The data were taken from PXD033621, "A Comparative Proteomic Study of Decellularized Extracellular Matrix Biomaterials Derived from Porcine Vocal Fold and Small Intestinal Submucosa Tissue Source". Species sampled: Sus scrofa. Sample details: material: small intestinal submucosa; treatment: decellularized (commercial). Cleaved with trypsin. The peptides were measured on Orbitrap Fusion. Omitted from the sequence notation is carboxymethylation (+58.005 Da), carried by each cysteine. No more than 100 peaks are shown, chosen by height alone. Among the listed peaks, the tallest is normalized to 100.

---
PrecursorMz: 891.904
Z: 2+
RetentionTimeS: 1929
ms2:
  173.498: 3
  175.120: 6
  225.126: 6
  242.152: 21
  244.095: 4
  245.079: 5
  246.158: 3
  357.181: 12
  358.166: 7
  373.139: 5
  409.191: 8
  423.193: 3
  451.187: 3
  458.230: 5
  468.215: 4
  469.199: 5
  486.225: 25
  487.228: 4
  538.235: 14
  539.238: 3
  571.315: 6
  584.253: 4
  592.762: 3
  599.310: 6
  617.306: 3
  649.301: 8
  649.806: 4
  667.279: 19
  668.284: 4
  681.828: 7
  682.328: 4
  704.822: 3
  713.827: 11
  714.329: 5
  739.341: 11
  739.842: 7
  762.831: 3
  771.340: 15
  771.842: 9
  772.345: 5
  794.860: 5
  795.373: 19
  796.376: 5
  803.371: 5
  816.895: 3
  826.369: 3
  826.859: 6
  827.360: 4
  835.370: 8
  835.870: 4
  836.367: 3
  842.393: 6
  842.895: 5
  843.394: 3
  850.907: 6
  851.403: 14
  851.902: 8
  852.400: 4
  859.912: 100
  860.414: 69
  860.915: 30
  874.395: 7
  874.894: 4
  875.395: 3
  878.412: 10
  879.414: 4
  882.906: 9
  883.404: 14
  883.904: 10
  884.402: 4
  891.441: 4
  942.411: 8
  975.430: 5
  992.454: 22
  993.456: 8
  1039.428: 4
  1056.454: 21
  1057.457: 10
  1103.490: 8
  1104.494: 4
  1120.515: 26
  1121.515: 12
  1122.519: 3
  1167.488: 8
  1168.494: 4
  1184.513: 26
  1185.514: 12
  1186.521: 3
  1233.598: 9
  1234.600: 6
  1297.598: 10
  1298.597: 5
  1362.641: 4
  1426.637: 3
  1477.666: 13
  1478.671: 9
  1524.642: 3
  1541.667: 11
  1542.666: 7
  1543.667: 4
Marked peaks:
  175.120 y1+
  246.158 y2+
  409.191 y3+
  538.235 y4+
  667.279 y5+
  795.373 y6+
  942.411 y7+
  1056.454 y8+
  1184.513 y9+
  592.762 y9++
  1297.598 y10+
  649.301 y10++
  1426.637 y11+
  713.827 y11++
  1541.667 y12+
  771.340 y12++
  835.370 y13++
  242.152 b2+
  357.181 b3+
  486.225 b4+
  599.310 b5+
  878.412 y7-CH4SO+
  992.454 y8-CH4SO+
  1039.428 y8-NH3+
  1120.515 y9-CH4SO+
  1167.488 y9-NH3+
  584.253 y9-NH3++
  1233.598 y10-CH4SO+
  617.306 y10-CH4SO++
  1362.641 y11-CH4SO+
  681.828 y11-CH4SO++
  704.822 y11-H2O++
  1477.666 y12-CH4SO+
  1524.642 y12-NH3+
  739.341 y12-CH4SO++
  762.831 y12-NH3++
  803.371 y13-CH4SO++
  826.369 y13-H2O++
  826.859 y13-NH3++
  225.126 b2-NH3+
  468.215 b4-H2O+
  469.199 b4-NH3+
  458.230 a4+
  571.315 a5+
  859.912 parent-CH4SO++
  882.906 parent-H2O++
  883.404 parent-NH3++
  244.095 QD internal
  245.079 DE internal
  358.166 DEI internal
  373.139 QDE internal
  487.228 b4+ iso1
  539.238 y4+ iso1
  649.806 y10++ iso1
  668.284 y5+ iso1
  682.328 y11-CH4SO++ iso1
  714.329 y11++ iso1
  739.842 y12-CH4SO++ iso1
  771.842 y12++ iso1
  772.345 y12++ iso2
  796.376 y6+ iso1
  827.360 y13-NH3++ iso1
  835.870 y13++ iso1
  836.367 y13++ iso2
  860.414 parent-CH4SO++ iso1
  860.915 parent-CH4SO++ iso2
  879.414 y7-CH4SO+ iso1
  883.904 parent-NH3++ iso1
  884.402 parent-NH3++ iso2
  993.456 y8-CH4SO+ iso1
  1057.457 y8+ iso1
  1121.515 y9-CH4SO+ iso1
  1122.519 y9-CH4SO+ iso2
  1168.494 y9-NH3+ iso1
  1185.514 y9+ iso1
  1186.521 y9+ iso2
  1234.600 y10-CH4SO+ iso1
  1298.597 y10+ iso1
  1478.671 y12-CH4SO+ iso1
  1542.666 y12+ iso1
  1543.667 y12+ iso2
Likeliest peptide: LQDEIQNM[Oxidation]KEEM[Dioxidation]AR (fairly high)
Formula: C70H119N21O29S2 | Monoisotopic mass: 1781.7924 Da | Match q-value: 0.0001 | Measured neutral mass: 1781.793 Da | Order not fixed by the main ion series: none